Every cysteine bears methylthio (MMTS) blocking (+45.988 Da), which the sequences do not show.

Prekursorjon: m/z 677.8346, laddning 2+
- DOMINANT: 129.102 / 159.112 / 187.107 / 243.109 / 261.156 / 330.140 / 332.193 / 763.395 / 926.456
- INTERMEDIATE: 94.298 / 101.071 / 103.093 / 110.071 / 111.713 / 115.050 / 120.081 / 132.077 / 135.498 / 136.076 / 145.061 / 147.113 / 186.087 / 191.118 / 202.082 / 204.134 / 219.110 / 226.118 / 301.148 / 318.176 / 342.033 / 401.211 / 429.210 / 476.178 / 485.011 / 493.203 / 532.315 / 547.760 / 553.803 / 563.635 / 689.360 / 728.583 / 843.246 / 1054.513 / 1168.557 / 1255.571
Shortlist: {"VSGGQYSGSSIAGGK": "99%"}
Molecular formula: C56H91N17O22; Calculated mass: 1353.6525 Da; Intensity explained: 75%; Protein: LOW QUALITY PROTEIN: signaling mucin HKR1-like (LOC103517538, A0A3Q0JFD2)
Peak annotations: {"immonium Q": 101.071, "GG internal": 115.050, "y1-H2O": 129.102, "immonium Y": 136.076, "SG internal": 145.061, "y1": 147.113, "a2": 159.112, "GQ internal": 186.087, "b2": 187.107, "SGG internal": 202.082, "y2": 204.134, "b3-H2O": 226.118, "GGQ internal": 243.109, "y3": 261.156, "b4": 301.148, "SGGQ internal": 330.140, "y4": 332.193, "a5": 401.211, "b5": 429.210, "y6": 532.315, "y12-NH3 2+": 547.760, "y9": 763.395, "y10": 926.456, "y11": 1054.513, "y13": 1168.557}

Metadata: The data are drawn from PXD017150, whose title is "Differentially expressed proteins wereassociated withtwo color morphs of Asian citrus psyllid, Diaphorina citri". The sample was taken from Diaphorina citri. The study compares protein profiles of blue and non-blue (gray and yellow) color morphs of the Asian citrus psyllid, which differ in flight capacity and in how efficiently they transmit the Huanglongbing-associated bacterium. It also asks how infection with that bacterium changes the abundance of immunity-related proteins in each morph. The proteins underwent trypsin digestion. The peptides were measured on Q Exactive.